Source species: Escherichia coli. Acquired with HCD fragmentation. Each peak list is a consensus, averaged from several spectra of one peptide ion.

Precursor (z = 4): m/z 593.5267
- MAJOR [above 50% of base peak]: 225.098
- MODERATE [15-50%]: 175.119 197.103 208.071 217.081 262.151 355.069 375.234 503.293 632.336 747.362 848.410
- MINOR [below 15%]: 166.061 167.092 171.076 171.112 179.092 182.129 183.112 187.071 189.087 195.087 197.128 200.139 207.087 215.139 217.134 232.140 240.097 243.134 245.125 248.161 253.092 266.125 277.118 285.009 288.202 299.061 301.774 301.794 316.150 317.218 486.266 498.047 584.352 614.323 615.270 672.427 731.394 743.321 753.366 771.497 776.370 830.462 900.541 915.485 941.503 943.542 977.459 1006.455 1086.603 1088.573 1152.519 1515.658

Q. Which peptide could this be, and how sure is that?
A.
1. SHPGSFNHLHDFFTDEQLSR - 99%

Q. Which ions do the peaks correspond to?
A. 175.119 y(1), 262.151 y(2), 375.234 y(3), 503.293 y(4), 632.336 y(5), 747.362 y(6), 848.410 y(7), 225.098 b(2), 977.459 b(9), 615.270 b(11)^2, 245.125 y(2)-NH3, 486.266 y(4)-NH3, 614.323 y(5)-H2O, 207.087 b(2)-H2O, 197.103 a(2), 189.087 int. TD-CO, 217.081 int. TD, 253.092 int. HD

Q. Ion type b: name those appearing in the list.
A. b2, b9 and b11.

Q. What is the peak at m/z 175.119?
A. The ion at m/z 175.119 is y(1), corresponding to the last residue (R), charge 1+.